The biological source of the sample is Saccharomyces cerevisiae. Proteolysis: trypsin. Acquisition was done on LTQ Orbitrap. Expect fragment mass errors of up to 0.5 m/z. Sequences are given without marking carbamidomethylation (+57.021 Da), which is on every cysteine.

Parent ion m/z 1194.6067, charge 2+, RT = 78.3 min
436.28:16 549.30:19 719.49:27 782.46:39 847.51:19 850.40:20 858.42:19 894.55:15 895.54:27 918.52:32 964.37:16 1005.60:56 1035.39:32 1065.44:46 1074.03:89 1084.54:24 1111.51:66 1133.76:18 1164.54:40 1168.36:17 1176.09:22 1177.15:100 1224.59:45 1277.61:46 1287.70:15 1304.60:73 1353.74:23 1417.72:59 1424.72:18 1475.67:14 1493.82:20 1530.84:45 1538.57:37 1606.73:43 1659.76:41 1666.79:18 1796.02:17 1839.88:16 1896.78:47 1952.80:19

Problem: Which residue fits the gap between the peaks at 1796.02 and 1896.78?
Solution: It works out to 100.76, which fits threonine (T) (residue mass 101.05).

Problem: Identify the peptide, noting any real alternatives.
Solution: IQHLTEQNAELSEINSSFLSK
How sure: 99%
Also possible: none close

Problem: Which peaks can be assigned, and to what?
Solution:
782.46: y(7)
850.40: b(7)
895.54: y(8)
964.37: b(8)
1005.60: y(18)++
1035.39: b(9)
1074.03: y(19)++
1111.51: y(10)
1164.54: b(10)
1224.59: y(11)
1277.61: b(11)
1353.74: y(12)
1424.72: y(13)
1475.67: b(13)-H2O
1493.82: b(13)
1538.57: y(14)
1606.73: b(14)
1666.79: y(15)
1796.02: y(16)
1896.78: y(17)

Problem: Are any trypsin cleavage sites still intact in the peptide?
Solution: There are none.

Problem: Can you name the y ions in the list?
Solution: y7, y8, y10, y11, y12, y13, y14, y15, y16, y17, y18 and y19.

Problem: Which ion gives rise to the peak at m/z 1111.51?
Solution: The peak at m/z 1111.51 comes from y(10), that is, the last 10 residues (SEINSSFLSK), charge 1+.

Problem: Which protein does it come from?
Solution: E3 ubiquitin-protein ligase BRE1 (BRE1, Q07457), residues 324 to 344.